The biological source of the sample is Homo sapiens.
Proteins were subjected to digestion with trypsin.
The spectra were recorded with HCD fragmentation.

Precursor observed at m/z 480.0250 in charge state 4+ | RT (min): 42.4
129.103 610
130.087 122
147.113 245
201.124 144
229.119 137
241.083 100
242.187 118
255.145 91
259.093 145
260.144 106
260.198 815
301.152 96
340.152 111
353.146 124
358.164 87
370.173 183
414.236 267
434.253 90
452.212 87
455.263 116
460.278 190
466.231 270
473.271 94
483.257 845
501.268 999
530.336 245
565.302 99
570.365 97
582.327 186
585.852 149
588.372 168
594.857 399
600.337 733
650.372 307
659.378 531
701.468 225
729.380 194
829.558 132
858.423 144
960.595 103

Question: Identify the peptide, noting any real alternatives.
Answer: KGDLSVEEVMKIKAEIK
Certainty: confident

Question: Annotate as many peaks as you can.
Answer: 129.103 is y1-H2O; 130.087 is y1-NH3; 147.113 is y1; 201.124 is int LS; 229.119 is int DL; 241.083 is int EE-H2O; 242.187 is y2-H2O; 259.093 is int EE; 260.144 is int MK; 260.198 is y2; 301.152 is b3; 340.152 is int VEE-H2O; 358.164 is int VEE; 414.236 is b4; 460.278 is y4; 473.271 is a5; 483.257 is b5-H2O; 501.268 is b5; 530.336 is y9++; 570.365 is y5-H2O; 582.327 is b6-H2O; 585.852 is y10-H2O++; 588.372 is y5; 594.857 is y10++; 600.337 is b6; 650.372 is y11-H2O++; 659.378 is y11++; 729.380 is b7; 829.558 is y7; 858.423 is b8; 960.595 is y8

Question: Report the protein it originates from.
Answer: Uncharacterized protein KIAA1143 (KIAA1143, Q96AT1), residues 64 to 80.

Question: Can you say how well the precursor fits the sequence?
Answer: Calculated m/z: 480.0236; error: +2.9 ppm.

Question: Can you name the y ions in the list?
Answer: y1, y2, y4, y5, y7, y8, y9, y10 and y11.

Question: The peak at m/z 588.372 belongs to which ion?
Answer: m/z 588.372 corresponds to y5, i.e. the last 5 residues (KAEIK), charge 1+.